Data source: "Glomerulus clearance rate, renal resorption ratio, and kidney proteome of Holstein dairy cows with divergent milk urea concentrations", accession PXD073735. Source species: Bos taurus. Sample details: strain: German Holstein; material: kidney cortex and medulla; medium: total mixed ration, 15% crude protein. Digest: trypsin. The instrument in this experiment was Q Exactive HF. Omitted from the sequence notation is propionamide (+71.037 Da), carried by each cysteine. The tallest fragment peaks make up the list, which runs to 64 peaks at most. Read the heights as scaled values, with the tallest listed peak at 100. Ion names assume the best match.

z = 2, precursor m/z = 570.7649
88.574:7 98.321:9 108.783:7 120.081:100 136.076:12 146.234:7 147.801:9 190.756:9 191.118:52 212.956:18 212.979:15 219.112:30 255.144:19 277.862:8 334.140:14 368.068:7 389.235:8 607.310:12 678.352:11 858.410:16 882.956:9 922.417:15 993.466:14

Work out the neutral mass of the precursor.
From (m/z − 1.00728) × 2 we get 1139.515 Da.

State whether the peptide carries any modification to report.
Yes. Modification entry: oxidation on M7.

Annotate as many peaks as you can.
F immonium 120.081; a2 191.118; b2 219.112; b3 334.140; y3 389.235; y5 607.310; y6 678.352; y8 922.417; y9 993.466

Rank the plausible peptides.
FADEAAM[Oxidation]LEK (prob. 0.99)

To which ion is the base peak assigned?
The annotation at m/z 120.081 is F immonium, which stands for the immonium ion of phenylalanine.